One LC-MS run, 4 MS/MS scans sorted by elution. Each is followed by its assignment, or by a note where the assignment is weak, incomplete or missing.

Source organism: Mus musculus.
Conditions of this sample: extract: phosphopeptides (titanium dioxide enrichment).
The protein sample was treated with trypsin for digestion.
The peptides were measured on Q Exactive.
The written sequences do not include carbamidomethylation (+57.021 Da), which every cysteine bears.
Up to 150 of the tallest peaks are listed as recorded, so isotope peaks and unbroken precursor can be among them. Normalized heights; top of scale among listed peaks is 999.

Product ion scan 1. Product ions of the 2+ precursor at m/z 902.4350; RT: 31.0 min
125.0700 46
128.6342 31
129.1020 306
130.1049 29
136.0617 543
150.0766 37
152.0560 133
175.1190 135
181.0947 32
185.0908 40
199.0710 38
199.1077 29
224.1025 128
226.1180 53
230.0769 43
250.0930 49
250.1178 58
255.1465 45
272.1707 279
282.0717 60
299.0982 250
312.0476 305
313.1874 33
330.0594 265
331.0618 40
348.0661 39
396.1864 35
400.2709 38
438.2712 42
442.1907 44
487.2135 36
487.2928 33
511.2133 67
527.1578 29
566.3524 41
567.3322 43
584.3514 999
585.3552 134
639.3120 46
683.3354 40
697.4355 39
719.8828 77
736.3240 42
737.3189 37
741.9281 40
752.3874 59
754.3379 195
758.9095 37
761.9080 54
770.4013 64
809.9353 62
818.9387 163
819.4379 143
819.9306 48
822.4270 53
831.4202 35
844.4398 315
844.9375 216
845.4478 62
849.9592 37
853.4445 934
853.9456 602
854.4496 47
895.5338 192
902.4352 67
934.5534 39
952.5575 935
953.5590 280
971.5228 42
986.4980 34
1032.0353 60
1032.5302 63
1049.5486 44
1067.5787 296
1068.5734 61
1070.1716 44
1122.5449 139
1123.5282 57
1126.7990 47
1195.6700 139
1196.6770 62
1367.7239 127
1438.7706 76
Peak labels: 175.1190: y1 +R | 272.1707: y2 +P | 400.2709: y3 +K | 487.2928: y4 +S | 584.3514: y5 +P | 697.4355: y6 +L | 895.5338: y8 +PT | 952.5575: y9 +G | 1067.5787: y10 +D | 1195.6700: y11 +K | 1367.7239: y13 +GD | 1438.7706: y14 +A | 719.8828: y14^2+ | 770.4013: y15^2+ +T | 818.9387: y16^2+ +P | 255.1465: y2-NH3 | 567.3322: y5-NH3 | 934.5534: y9-H2O | 761.9080: y15-NH3^2+ | 809.9353: y16-H2O^2+ | 396.1864: b5-H3PO4 | 511.2133: b6-H3PO4 | 639.3120: b7-H3PO4 | 754.3379: b8-H3PO4 | 1122.5449: b12-H3PO4 | 853.4445: prec-H3PO4^2+ | 902.4352: prec^2+ | 181.0947: int(PT-H2O) | 185.0908: int(PS) | 199.1077: int(PT) | 313.1874: int(PSK) | 442.1907: int(PTAGD) | 585.3552: y5 M+1 | 819.4379: y16^2+ M+1 | 853.9456: prec-H3PO4^2+ M+1 | 854.4496: prec-H3PO4^2+ M+2 | 953.5590: y9 M+1 | 1068.5734: y10 M+1 | 1196.6770: y11 M+1
Candidate peptides:
1. S(ph)PTAGDKDGPTLPSKPR 0.98
Mass error: -0.5 ppm; Precursor neutral mass: 1802.855 Da; Residues the ladder does not order: G5-D6, P10-T11

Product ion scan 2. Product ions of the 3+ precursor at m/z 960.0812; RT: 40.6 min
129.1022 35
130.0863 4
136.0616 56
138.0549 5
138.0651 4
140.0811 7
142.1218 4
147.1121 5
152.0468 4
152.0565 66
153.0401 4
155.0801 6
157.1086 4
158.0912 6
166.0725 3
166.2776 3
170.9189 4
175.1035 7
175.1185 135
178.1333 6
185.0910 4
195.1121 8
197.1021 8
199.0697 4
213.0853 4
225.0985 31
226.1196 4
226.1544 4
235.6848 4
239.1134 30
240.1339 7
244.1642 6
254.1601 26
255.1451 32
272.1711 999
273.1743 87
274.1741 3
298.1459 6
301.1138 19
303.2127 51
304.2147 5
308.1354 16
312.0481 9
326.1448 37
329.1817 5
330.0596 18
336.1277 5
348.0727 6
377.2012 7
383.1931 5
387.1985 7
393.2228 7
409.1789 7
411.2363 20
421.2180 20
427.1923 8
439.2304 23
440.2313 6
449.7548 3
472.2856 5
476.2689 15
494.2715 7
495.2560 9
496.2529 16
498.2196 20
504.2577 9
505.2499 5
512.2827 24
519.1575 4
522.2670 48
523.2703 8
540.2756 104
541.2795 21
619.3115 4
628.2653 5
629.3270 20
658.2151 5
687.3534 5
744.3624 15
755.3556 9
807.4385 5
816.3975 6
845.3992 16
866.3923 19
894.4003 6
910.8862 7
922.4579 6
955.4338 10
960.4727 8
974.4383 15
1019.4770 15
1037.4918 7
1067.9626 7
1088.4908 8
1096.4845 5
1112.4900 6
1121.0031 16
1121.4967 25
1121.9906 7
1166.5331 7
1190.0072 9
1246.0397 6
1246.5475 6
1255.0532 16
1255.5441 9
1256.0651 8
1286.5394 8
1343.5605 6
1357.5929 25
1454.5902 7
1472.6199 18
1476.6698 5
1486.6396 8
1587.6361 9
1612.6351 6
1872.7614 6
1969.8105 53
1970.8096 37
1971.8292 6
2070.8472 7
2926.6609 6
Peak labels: 175.1185: y1 +R | 272.1711: y2 +P | 387.1985: y3 +D | 629.3270: y5 +IE | 744.3624: y6 +D | 845.3992: y7 +T | 974.4383: y8 +E | 1088.4908: y9 +N | 439.2304: b4 | 540.2756: b5 +T | 807.4385: b8 +PGL | 922.4579: b9 +D | 1037.4918: b10 +D | 1166.5331: b11 +E | 157.1086: y1-H2O | 158.0912: y1-NH3 | 254.1601: y2-H2O | 255.1451: y2-NH3 | 1286.5394: y11-H3PO4 | 1357.5929: y12-H3PO4 | 1486.6396: y13-H3PO4 | 1121.0031: y20-H3PO4^2+ | 421.2180: b4-H2O | 522.2670: b5-H2O | 619.3115: b6-H2O | 1019.4770: b10-H2O | 1255.0532: b23-H3PO4^2+ | 1343.5605: b24-H2O^2+ | 274.1741: a3 | 411.2363: a4 | 512.2827: a5 | 155.0801: int(PG) | 185.0910: int(DP-CO) | 197.1021: int(SH-CO) | 213.0853: int(DP) | 225.0985: int(SH) | 239.1134: int(HT) | 308.1354: int(TSH-H2O) | 326.1448: int(TSH) | 329.1817: int(KEA) | 383.1931: int(PGLD) | 427.1923: int(TSHT) | 498.2196: int(PGLDD) | 273.1743: y2 M+1 | 440.2313: b4 M+1 | 523.2703: b5-H2O M+1 | 541.2795: b5 M+1 | 1121.4967: y20-H3PO4^2+ M+1 | 1121.9906: y20-H3PO4^2+ M+2 | 1255.5441: b23-H3PO4^2+ M+1
Candidate peptides:
1. LTSHTPGLDDEKEAS(ph)ENETDIEDPR 0.90
Mass error: +1.0 ppm; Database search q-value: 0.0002; Precursor neutral mass: 2877.222 Da; Residues the ladder does not order: L1-H4, P6-L8, K12-E16, I21-E22

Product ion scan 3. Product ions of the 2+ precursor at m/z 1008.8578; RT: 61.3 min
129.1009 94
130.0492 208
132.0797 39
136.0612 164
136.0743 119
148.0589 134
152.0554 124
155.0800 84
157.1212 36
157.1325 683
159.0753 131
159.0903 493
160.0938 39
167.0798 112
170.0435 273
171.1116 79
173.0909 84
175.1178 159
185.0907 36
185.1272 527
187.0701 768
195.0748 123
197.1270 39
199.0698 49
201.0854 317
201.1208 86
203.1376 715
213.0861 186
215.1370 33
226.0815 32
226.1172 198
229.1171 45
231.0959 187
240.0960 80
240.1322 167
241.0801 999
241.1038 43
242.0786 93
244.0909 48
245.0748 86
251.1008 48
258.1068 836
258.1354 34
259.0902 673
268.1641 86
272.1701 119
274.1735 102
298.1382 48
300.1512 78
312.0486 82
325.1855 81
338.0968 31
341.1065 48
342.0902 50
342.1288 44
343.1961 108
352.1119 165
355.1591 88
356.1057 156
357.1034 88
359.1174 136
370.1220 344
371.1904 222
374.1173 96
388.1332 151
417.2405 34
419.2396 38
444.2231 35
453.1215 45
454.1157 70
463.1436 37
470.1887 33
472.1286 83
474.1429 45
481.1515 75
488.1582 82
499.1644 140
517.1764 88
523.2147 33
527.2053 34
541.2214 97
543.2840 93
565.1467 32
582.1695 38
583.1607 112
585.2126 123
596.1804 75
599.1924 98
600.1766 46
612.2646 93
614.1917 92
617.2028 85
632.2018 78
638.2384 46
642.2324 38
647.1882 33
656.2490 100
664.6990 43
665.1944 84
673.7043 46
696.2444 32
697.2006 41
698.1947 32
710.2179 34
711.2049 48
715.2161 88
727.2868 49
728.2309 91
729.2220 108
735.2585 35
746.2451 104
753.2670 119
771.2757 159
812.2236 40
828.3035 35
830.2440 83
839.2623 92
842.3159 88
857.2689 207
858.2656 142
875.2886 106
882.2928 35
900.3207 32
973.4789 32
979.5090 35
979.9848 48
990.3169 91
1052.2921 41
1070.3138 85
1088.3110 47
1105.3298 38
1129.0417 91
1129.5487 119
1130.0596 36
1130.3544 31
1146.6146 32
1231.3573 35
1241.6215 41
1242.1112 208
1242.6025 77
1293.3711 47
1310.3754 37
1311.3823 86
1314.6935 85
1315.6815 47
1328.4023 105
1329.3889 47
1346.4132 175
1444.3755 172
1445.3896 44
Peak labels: 203.1376: y2 +LA | 274.1735: y3 +A | 259.0902: b2 +EE | 388.1332: b3 +E | 517.1764: b4 +E | 632.2018: b5 +D | 746.2451: b6 +N | 875.2886: b7 +E | 990.3169: b8 +D | 1105.3298: b9 +D | 1444.3755: b12 +GS(ph)D | 185.1272: y2-H2O | 241.0801: b2-H2O | 370.1220: b3-H2O | 499.1644: b4-H2O | 614.1917: b5-H2O | 728.2309: b6-H2O | 729.2220: b6-NH3 | 857.2689: b7-H2O | 1088.3110: b9-NH3 | 1346.4132: b12-H3PO4 | 231.0959: a2 | 240.0960: int(GEA-H2O) | 258.1068: int(GEA) | 341.1065: int(EDN-H2O) | 356.1057: int(EED-H2O) | 359.1174: int(EDN) | 371.1904: int(LGEA) | 374.1173: int(EED) | 474.1429: int(DNED) | 488.1582: int(EEDN) | 858.2656: b7-H2O M+1 | 1445.3896: b12 M+1
Candidate peptides:
1. EEEEDNEDDGS(ph)DLGEALA 0.99
Mass error: +0.3 ppm; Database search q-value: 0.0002; Precursor neutral mass: 2015.701 Da; Residues the ladder does not order: G10-D12, L13-E15, L17-A18

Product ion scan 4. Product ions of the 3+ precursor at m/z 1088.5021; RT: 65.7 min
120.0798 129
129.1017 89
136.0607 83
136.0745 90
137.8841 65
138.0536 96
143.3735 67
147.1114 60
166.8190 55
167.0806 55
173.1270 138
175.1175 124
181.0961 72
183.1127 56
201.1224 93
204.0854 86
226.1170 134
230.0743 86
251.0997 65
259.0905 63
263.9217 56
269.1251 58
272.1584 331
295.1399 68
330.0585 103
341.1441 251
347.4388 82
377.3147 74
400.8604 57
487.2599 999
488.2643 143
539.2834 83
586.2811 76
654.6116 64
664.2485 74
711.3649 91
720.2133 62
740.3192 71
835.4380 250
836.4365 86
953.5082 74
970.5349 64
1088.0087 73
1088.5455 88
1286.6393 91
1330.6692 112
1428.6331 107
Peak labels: 175.1175: y1 +R | 487.2599: y5 | 1428.6331: y14 | 201.1224: b2 +TV | 272.1584: b3 +A | 1330.6692: y14-H3PO4 | 183.1127: b2-H2O | 711.3649: b8-H2O | 173.1270: a2 | 226.1170: int(PQ) | 341.1441: int(PQD) | 120.0798: immonium F | 136.0745: immonium Y | 488.2643: y5 M+1
Candidate peptides:
1. TVAISDAAQLPQDYCTTPGGTLFS(ph)TTPGGTR 0.30
2. TVAISDAAQLPQDYCTTPGGTLFSTT(ph)PGGTR 0.15
3. TVAISDAAQLPQDYCTTPGGT(ph)LFSTTPGGTR 0.05
4. TVAISDAAQLPQDYCTTPGGTLFST(ph)TPGGTR 0.05
5. anything else 0.45
The fragments leave the site open.
Precursor neutral mass: 3262.484 Da